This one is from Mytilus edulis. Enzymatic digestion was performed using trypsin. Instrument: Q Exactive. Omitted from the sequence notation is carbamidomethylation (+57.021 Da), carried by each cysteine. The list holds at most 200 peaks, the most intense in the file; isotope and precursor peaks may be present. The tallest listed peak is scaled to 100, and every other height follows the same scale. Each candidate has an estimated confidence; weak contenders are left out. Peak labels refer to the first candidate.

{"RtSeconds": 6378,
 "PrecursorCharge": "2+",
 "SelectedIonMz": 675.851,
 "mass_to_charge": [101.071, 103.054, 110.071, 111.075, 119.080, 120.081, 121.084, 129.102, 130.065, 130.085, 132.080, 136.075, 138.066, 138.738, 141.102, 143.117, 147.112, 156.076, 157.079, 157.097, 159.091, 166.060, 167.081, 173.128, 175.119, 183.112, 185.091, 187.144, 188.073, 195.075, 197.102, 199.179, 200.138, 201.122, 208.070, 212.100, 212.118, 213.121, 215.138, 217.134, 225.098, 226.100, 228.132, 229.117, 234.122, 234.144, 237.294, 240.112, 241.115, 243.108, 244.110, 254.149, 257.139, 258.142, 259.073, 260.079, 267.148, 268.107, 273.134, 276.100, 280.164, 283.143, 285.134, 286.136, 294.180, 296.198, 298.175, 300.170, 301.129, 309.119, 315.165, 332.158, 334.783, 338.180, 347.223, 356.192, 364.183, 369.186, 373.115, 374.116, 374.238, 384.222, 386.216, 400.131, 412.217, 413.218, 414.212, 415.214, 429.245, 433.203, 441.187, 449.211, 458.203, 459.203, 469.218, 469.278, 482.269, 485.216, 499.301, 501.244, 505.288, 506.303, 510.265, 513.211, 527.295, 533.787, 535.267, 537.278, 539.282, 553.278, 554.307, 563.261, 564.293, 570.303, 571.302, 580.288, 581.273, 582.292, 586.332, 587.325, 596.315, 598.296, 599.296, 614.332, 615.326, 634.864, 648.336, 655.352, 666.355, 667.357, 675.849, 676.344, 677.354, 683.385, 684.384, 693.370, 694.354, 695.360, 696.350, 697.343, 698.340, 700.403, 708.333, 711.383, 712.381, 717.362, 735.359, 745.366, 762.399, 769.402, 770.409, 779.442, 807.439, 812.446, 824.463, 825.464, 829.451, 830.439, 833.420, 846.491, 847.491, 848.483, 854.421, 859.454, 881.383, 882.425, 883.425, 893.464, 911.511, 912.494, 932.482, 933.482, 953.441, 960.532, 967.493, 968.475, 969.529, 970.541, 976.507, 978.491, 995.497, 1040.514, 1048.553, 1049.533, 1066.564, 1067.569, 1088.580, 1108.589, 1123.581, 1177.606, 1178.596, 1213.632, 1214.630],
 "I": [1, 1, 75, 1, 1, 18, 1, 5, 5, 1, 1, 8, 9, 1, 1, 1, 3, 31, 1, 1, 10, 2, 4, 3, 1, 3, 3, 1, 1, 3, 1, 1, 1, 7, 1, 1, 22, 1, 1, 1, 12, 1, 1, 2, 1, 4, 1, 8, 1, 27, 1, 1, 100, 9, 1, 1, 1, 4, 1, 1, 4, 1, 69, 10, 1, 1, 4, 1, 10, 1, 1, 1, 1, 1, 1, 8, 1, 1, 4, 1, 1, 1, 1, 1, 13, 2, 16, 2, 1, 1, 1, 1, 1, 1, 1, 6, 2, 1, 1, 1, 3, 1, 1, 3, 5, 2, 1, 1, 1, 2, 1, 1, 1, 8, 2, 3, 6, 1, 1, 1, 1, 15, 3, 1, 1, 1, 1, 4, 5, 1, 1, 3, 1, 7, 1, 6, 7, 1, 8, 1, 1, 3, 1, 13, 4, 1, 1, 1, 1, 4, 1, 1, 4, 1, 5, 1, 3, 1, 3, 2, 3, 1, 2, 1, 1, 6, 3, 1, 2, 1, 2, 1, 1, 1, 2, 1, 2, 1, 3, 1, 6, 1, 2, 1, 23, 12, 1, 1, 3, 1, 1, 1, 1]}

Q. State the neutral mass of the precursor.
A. Mass (neutral) 1349.687 Da, computed as (m/z − 1.00728) × 2.

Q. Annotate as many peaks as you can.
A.
- y1, 156.076
- y2, 243.108
- y3, 356.192
- y4, 469.278
- y5, 655.352
- y6, 769.402
- y9, 1066.564
- y9 2+, 533.787
- y10, 1213.632
- b2, 285.134
- b4, 469.218
- b6, 696.350
- b7, 882.425
- b8, 995.497
- b9, 1108.589
- y1-H2O, 138.066
- y2-H2O, 225.098
- y3-H2O, 338.180
- y9-H2O, 1048.553
- y9-NH3, 1049.533
- b5-H2O, 564.293
- b7-NH3 2+, 433.203
- b8-NH3, 978.491
- b10-H2O, 1177.606
- a2, 257.139
- parent 2+, 675.849
- internal PS-CO, 157.097
- internal PS-H2O, 167.081
- internal SI-CO, 173.128
- internal SI-H2O, 183.112
- internal PS, 185.091
- internal IN-CO, 200.138
- internal SI, 201.122
- internal IN, 228.132
- internal NW-CO, 273.134
- internal PSI-H2O, 280.164
- internal PSI, 298.175
- internal WL, 300.170
- internal NW, 301.129
- internal SIN, 315.165
- internal FPS, 332.158
- internal PSIN, 412.217
- internal INW, 414.212
- internal SINW, 501.244
- internal INWL, 527.295
- internal PSINW, 598.296
- internal PSINWL, 711.383
- H immonium, 110.071
- F immonium, 120.081
- W immonium, 159.091
- H immonium iso1, 111.075
- F immonium iso1, 121.084
- y1 iso1, 157.079
- y2-H2O iso1, 226.100
- y2 iso1, 244.110
- a2 iso1, 258.142
- b2 iso1, 286.136
- internal PSIN iso1, 413.218
- internal INW iso1, 415.214
- internal PSINW iso1, 599.296
- internal PSINWL iso1, 712.381
- y6 iso1, 770.409
- b7 iso1, 883.425
- y9 iso1, 1067.569
- y10 iso1, 1214.630

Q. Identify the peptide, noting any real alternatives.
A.
1. HFPSINWLISH (99%)

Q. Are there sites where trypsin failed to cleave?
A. None present.

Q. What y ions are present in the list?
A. y1, y2, y3, y4, y5, y6, y9 and y10.

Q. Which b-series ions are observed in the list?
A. b2, b4, b6, b7, b8 and b9.